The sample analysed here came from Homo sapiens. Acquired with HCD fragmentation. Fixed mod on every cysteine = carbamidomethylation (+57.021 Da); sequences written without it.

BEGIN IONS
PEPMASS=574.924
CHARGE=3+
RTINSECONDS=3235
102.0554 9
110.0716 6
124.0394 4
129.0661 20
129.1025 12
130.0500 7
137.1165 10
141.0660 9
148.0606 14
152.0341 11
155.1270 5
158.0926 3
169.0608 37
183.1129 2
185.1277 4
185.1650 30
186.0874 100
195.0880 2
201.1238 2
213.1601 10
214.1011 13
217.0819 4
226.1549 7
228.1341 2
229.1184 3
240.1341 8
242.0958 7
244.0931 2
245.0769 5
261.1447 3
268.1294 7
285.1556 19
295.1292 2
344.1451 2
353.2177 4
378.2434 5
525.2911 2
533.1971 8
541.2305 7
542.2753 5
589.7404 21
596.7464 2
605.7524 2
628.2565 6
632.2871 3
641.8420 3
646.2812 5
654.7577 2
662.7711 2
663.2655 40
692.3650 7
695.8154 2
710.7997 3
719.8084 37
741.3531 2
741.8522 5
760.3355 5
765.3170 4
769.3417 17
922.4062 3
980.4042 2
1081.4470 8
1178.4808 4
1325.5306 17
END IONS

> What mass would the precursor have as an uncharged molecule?
1721.750 Da; that is (m/z − 1.00728) times 3.

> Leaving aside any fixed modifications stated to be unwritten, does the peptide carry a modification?
Yes, report deamidation on N5.

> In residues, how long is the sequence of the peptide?
15 amino acid residues.

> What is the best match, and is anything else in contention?
GQVIN(deam)ETSQHHDDLE
ID confidence: 99%
Competing matches: n/a

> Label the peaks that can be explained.
186.09 -> b2, 663.27 -> y11++, 169.06 -> b2-NH3, 719.81 -> y12++, 185.17 -> internal VI-CO, 285.16 -> b3, 1325.53 -> y11, 769.34 -> y13++, 148.06 -> y1, 213.16 -> internal VI, 102.06 -> E immonium, 1081.45 -> y9, 541.23 -> y9++, 130.05 -> y1-H2O, 268.13 -> b3-NH3, 628.26 -> y5, 110.07 -> H immonium, 245.08 -> internal N(deam)E, 760.34 -> y13-H2O++, 217.08 -> internal N(deam)E-CO, 765.32 -> y6, 710.80 -> y12-H2O++, 261.14 -> y2, 158.09 -> a2, 229.12 -> internal IN(deam), 228.13 -> internal QV, 980.40 -> y8, 596.75 -> y10-H2O++, 605.75 -> y10++, 654.76 -> y11-NH3++, 344.15 -> internal DDL, 201.12 -> internal IN(deam)-CO

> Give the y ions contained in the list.
y1, y2, y5, y6, y8, y9, y10, y11, y12 and y13.

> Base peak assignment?
The peak at m/z 186.0874 is the ion b2, which here means the first 2 residues (GQ), charge 1+.